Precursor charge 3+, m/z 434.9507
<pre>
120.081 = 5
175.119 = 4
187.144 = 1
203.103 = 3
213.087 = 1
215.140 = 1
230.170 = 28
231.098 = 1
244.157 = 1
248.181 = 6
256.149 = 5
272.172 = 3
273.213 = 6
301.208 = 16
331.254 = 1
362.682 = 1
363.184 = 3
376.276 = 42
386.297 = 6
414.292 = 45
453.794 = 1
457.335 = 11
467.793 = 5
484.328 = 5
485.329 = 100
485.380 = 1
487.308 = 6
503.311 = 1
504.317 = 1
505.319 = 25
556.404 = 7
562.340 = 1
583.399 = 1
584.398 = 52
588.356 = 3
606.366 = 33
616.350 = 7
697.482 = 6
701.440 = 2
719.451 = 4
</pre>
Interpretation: (+229.16)-ALAVLTEK(+229.16)
Chance of being right: 0.99
Modified residues: a TMT 6/10/11-plex tag on the N-terminus and a TMT 6/10/11-plex tag on K8; Calculated monoisotopic mass: 1301.8324 Da; Mass error: -1.7 ppm; Intensity explained: 88%; Source protein: GRIP and coiled-coil domain-containing protein 1 (GCC1, Q96CN9); Residues: 592-599; Measured neutral mass: 1301.830 Da; Order taken from the database: none
Peak identities: y1 376.276, y2 505.319, y3 606.366, y4 719.451, b1 301.208, b2 414.292, b3 485.329, b4 584.398, b5 697.482, y2-18 487.308, y2-18(2+) 244.157, y3-18 588.356, y4-18 701.440, a1 273.213, a2 386.297, a3 457.335, a4 556.404, int LT-28 187.144, int TE-28 203.103, int TE-18 213.087, int LT 215.140, int TE 231.098, whole tag 230.170

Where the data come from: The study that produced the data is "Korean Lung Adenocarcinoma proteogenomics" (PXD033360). The origin of the sample is Homo sapiens. Recorded for this sample: material: lung tissue; clinical group: never-smoker lung adenocarcinoma without EGFR or ALK alteration; extract: tryptic peptides, high-pH reversed-phase fraction, global proteome; fraction: 19. Proteins were proteolysed with trypsin. How were the spectra acquired? On Q Exactive, using HCD.